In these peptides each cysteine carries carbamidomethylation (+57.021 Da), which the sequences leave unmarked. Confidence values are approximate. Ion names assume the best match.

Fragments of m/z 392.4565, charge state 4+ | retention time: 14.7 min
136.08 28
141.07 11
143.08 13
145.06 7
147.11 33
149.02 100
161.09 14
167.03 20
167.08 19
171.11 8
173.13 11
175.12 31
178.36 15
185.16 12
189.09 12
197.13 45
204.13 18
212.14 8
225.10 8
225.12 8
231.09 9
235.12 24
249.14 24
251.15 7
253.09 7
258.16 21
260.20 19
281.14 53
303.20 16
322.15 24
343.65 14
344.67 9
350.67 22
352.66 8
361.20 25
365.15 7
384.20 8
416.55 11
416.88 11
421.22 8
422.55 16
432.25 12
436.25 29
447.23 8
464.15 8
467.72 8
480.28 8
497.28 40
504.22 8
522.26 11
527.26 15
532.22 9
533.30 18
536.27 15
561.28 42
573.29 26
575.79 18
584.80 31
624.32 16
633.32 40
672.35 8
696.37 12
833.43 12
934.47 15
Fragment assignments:
136.08,immonium Y
173.13,a2+
175.12,y1+
422.55,y11+++
432.25,y4+
527.26,y9-H2O++
533.30,y5+
536.27,y9++
575.79,y10-H2O++
584.80,y10++
624.32,y11-H2O++
633.32,y11++
696.37,y6+
833.43,y7+
934.47,y8+
Putative peptide: ISTPPHTHYTASVR (confident, 99%)
Calculated monoisotopic mass: 1565.7950 Da | Intensity explained: 25% | Backbone bonds with an ion: 9 of 13 | Observed mass: 1565.797 Da | Order not shown by the fragments: I1-T3, A11-V13

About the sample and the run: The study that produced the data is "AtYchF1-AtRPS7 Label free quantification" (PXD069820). Species: Arabidopsis thaliana. Label-free proteomics of Arabidopsis seedlings overexpressing AtYchF1 or AtRPS7 in their respective knockdown mutant backgrounds. Lines expressing interaction-deficient mutant forms are included to assess the functional significance of the YchF1–RPS7 interaction, with Columbia wild type as a control. The sample: material: whole seedlings; time: 11 days old. Peptides were generated by digestion with trypsin. The fragmentation method was HCD, and the measurements were made on Orbitrap Fusion Lumos.